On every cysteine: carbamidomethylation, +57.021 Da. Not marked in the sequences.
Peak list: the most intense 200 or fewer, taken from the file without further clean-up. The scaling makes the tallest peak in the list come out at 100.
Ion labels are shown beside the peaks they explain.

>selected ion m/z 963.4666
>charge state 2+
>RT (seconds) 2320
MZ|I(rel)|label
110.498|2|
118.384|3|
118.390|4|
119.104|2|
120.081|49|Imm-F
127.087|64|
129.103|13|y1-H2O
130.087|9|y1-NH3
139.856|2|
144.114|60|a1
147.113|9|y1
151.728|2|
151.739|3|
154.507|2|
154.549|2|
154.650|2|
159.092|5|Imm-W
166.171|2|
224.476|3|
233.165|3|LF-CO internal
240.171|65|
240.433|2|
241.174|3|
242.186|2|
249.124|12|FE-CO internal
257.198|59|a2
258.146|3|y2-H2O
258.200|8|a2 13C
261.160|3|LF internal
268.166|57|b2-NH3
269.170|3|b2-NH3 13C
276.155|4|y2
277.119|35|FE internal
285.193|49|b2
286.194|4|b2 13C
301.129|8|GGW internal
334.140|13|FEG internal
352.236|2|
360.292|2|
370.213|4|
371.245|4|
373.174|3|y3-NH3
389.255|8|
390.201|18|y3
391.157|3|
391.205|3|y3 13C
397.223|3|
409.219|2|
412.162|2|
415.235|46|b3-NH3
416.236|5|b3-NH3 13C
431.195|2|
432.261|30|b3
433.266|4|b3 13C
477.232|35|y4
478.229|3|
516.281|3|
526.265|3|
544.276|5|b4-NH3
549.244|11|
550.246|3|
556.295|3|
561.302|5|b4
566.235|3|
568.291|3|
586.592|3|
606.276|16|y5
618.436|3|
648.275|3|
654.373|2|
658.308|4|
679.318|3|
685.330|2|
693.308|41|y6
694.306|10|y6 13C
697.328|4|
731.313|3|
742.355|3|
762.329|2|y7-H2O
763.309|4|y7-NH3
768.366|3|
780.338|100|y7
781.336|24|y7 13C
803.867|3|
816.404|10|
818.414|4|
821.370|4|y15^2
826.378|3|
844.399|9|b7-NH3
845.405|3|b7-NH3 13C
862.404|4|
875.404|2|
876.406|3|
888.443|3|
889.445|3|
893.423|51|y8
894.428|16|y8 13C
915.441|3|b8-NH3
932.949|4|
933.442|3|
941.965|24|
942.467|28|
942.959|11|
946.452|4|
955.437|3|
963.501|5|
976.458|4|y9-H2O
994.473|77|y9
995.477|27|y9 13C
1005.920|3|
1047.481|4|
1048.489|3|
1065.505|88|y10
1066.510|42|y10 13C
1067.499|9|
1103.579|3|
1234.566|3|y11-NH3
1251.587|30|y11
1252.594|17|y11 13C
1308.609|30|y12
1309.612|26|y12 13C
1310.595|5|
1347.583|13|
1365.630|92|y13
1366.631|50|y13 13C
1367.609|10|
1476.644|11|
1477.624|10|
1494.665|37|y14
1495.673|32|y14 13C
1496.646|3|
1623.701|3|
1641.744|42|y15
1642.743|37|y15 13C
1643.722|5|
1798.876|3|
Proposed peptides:
1) K[Carbamyl]LFEGGWATLSSESNEK, highly likely, 90%
PTMs: carbamylation on K1
Mass error: +1.0 ppm
Intensity explained: 76%
Order taken from the database: K1-L2

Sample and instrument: The analysed material came from Periplaneta americana. Sample conditions: material: brain tissue; treatment: commercial pesticide (Laxman Rekha). Protein cleavage by trypsin. Acquisition: HCD on Q Exactive.